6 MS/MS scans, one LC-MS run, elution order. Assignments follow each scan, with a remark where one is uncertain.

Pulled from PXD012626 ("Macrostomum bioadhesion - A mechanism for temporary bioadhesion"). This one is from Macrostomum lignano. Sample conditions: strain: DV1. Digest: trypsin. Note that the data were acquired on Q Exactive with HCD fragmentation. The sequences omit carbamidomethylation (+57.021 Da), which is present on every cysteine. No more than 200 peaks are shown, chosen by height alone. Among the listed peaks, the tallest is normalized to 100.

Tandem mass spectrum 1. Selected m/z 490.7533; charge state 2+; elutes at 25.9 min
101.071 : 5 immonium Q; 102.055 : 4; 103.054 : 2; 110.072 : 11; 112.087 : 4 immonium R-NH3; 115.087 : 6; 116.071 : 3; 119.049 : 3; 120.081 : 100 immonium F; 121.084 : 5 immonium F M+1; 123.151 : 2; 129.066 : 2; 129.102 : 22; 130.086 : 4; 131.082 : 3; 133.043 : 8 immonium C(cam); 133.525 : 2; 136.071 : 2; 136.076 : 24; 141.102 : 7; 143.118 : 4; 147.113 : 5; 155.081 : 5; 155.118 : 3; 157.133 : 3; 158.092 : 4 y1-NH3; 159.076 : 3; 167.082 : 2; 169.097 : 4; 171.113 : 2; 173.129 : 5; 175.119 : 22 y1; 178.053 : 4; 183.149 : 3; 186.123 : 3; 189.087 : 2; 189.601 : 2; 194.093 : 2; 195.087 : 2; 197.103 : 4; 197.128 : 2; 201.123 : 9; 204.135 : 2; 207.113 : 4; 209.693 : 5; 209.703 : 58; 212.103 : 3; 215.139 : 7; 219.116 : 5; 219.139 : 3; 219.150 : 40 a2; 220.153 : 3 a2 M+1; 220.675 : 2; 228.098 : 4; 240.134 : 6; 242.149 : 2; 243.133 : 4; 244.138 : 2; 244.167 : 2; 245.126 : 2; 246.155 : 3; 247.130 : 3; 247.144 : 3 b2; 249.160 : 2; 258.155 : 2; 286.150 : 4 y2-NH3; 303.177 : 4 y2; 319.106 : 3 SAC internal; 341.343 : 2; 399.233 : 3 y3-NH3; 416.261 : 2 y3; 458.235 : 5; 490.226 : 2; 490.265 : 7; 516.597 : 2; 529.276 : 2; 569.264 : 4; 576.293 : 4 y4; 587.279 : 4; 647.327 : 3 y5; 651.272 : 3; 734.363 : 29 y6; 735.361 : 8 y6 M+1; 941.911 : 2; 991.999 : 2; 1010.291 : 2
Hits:
* FVSACLQR, highly likely
PTMs: only the fixed ones | Elemental formula: C42H69N13O12S | Explained intensity: 44% | Bond coverage: 6 of 7 | Order not shown by the fragments: F1-V2

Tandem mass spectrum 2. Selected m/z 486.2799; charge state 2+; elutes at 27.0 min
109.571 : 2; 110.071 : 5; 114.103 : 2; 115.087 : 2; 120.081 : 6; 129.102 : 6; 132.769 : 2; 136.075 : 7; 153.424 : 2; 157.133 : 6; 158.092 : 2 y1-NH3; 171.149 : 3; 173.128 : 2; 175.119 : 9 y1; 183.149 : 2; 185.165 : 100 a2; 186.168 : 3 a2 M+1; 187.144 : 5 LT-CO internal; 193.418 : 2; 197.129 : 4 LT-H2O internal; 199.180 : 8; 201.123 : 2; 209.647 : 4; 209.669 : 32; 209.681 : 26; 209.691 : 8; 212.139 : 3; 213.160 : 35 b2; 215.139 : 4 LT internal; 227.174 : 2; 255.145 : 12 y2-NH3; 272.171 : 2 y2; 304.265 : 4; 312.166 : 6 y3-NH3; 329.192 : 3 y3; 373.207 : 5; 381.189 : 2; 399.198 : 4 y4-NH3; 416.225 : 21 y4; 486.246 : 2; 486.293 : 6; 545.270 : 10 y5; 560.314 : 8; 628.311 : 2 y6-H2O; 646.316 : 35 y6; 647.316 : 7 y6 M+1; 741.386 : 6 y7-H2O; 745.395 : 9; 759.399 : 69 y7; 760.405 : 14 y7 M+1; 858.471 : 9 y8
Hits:
* IVLTESGPR, highly likely
* VILTESGPR, less likely
PTMs: none | Elemental formula: C42H74N12O14 | Explained intensity: 68% | Bond coverage: 8 of 8 | Taxon: Macrostomum lignano | Order not shown by the fragments: none

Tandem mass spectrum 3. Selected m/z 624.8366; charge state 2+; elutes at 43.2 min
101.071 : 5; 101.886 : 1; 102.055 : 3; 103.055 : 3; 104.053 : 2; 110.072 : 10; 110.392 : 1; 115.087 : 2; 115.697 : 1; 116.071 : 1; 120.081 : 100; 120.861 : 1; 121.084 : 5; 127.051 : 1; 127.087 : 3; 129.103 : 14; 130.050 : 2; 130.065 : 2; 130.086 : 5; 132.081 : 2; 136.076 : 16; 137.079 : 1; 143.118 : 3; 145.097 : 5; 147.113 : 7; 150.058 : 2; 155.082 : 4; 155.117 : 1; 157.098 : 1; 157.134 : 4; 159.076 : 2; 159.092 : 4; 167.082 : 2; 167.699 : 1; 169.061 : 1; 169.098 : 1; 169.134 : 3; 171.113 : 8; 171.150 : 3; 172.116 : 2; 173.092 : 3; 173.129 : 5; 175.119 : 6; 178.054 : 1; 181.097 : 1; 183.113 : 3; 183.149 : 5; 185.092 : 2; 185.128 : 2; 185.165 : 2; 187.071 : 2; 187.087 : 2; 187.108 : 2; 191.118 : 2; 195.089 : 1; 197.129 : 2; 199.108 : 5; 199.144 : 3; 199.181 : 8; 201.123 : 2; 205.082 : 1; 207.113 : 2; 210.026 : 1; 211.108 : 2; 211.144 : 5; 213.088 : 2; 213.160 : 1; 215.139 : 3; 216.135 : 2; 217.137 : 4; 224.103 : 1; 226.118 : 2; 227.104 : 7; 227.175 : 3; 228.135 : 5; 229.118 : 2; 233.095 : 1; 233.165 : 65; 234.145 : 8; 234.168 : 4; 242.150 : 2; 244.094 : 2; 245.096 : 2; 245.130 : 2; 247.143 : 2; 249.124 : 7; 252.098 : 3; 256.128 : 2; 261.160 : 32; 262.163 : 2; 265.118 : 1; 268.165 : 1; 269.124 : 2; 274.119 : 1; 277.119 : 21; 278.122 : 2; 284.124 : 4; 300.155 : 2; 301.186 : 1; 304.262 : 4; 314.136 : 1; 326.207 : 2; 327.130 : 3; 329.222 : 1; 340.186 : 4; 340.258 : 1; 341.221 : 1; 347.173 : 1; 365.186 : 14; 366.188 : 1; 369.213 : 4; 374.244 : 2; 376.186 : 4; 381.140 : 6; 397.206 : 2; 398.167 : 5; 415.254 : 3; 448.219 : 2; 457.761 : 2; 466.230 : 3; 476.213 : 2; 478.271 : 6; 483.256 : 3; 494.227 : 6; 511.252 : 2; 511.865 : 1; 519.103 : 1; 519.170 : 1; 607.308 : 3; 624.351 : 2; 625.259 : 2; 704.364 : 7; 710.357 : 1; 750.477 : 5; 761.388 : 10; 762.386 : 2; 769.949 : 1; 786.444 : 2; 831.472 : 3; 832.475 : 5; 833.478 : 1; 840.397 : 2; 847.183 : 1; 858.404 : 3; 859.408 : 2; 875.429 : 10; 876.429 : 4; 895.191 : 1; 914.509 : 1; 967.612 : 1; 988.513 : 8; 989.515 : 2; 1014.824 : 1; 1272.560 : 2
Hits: not identified

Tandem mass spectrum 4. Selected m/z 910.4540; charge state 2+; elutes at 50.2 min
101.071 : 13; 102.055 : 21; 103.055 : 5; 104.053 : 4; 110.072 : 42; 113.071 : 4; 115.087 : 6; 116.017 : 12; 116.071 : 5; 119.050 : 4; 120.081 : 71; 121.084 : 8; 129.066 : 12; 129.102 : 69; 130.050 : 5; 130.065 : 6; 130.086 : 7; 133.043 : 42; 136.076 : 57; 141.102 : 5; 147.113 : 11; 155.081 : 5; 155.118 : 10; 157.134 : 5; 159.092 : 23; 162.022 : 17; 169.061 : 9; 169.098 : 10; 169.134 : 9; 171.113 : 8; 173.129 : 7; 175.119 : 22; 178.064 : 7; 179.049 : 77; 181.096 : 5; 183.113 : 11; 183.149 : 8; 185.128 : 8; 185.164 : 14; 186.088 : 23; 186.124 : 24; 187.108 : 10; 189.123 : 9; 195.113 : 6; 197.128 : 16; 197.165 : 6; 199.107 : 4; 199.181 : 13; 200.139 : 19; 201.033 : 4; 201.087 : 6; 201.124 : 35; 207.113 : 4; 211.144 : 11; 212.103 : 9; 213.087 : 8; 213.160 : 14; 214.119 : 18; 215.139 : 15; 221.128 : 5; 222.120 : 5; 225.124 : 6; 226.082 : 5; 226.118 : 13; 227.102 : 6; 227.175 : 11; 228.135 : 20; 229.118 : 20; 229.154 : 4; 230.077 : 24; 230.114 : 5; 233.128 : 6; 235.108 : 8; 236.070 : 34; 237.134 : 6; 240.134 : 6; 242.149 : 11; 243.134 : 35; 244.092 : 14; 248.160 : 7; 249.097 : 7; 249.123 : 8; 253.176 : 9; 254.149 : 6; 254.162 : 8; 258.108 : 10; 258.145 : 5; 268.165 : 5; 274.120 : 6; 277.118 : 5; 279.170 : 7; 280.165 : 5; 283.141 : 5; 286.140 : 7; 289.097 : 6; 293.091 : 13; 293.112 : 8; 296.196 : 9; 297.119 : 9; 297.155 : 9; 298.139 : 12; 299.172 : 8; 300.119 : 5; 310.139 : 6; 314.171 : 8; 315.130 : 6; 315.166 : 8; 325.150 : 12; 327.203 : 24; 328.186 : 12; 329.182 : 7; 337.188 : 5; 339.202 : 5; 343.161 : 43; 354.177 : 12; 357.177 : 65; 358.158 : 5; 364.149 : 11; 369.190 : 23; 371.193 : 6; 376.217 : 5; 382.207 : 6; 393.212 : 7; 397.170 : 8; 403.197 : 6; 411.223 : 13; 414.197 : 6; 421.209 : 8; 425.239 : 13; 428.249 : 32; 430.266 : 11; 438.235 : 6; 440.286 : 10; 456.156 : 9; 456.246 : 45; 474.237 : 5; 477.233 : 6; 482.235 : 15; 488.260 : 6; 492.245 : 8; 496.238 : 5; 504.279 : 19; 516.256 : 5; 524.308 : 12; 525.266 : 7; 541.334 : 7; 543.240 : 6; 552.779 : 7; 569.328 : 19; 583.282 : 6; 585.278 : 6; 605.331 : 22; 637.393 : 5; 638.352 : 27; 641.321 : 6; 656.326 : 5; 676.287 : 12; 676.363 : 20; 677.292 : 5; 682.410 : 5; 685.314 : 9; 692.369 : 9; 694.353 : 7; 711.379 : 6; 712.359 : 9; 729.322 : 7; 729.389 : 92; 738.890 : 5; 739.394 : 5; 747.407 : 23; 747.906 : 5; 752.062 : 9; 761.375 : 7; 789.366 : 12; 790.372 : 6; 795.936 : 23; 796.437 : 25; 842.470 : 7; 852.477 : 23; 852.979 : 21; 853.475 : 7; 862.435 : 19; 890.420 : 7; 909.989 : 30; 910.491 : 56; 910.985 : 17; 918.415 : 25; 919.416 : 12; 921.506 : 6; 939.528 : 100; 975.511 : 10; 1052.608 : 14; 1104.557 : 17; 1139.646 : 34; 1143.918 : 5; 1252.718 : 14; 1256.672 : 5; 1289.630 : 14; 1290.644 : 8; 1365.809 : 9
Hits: no confident match
Seems to contain ions of: LENVLISIPLPQGAQTK/2 at m/z 911.03, with y1 147.113, b2 243.134, y2 248.160, b3 357.177, y3 376.217, b4 456.246, y5 504.279, b5 569.328, b6 682.410, y7 729.389, y8 842.470, y9 939.528, y10 1052.608, y11 1139.646, y12 1252.718, y13 1365.809

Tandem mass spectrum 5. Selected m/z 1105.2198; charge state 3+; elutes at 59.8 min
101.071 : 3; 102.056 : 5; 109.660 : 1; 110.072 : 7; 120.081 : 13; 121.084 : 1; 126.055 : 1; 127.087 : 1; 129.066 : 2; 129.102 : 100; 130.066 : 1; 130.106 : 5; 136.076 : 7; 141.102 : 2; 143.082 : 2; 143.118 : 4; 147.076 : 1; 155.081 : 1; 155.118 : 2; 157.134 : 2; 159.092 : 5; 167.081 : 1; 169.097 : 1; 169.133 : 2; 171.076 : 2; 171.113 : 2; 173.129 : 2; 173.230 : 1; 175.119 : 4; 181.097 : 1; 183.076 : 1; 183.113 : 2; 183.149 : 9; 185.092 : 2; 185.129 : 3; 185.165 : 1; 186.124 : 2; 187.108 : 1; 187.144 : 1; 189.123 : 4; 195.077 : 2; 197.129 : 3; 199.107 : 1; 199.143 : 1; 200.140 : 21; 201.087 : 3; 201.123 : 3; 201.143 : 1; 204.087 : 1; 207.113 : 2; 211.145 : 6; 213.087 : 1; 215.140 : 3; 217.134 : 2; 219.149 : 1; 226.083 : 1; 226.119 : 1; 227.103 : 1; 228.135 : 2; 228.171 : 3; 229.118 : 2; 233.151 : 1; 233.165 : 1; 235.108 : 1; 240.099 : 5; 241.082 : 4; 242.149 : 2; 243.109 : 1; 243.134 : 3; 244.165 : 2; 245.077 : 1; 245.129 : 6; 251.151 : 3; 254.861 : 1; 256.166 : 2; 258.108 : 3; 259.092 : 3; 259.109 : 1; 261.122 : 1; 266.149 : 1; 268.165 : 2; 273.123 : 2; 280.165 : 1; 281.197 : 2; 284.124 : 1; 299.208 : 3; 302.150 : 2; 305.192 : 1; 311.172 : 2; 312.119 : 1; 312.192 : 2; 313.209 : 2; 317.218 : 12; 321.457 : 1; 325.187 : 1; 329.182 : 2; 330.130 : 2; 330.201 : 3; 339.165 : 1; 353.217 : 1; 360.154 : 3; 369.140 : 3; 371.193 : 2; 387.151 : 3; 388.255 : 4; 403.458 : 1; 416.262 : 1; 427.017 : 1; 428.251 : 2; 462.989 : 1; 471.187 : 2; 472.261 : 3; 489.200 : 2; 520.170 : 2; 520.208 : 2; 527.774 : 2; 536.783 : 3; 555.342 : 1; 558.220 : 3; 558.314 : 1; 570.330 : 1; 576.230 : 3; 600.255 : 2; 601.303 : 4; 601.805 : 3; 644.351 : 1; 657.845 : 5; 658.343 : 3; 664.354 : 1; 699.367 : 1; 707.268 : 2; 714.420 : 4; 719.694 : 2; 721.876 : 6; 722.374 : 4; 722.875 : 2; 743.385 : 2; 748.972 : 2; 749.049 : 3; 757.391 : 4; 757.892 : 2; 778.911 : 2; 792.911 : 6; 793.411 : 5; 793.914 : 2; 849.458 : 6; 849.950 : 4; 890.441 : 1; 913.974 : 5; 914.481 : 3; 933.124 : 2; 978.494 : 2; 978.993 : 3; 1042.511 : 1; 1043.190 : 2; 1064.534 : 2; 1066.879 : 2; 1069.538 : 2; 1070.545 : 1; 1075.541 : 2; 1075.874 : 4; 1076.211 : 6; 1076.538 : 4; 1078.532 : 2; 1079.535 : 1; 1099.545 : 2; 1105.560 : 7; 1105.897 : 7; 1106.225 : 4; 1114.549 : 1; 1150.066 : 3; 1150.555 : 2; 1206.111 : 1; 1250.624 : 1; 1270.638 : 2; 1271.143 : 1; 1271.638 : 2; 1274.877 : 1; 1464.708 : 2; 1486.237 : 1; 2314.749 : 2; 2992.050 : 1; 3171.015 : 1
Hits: none found

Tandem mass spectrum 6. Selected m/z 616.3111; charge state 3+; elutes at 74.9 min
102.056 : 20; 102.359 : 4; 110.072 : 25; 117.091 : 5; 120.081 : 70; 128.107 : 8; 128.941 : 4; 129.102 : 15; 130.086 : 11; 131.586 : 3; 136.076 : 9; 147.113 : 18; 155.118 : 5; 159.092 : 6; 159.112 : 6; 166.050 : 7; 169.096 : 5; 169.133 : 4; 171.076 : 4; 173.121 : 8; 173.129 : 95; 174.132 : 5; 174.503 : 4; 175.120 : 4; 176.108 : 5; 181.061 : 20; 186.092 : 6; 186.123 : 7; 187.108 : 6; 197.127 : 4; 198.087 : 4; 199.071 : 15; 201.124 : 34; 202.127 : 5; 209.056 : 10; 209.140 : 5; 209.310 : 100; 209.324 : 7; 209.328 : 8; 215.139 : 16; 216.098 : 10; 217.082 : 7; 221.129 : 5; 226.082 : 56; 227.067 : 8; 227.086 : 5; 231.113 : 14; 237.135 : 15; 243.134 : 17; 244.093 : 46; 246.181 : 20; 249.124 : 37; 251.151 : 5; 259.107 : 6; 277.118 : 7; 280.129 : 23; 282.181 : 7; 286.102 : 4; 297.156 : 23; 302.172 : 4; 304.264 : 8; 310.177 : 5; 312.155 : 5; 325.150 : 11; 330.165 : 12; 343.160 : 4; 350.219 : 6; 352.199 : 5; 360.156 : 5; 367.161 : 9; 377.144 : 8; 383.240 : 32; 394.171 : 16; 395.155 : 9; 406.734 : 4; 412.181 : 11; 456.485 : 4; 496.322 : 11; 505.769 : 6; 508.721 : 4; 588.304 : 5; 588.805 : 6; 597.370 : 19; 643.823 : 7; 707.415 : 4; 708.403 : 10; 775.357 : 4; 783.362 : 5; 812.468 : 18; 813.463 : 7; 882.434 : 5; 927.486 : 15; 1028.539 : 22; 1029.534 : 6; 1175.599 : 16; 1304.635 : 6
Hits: not identified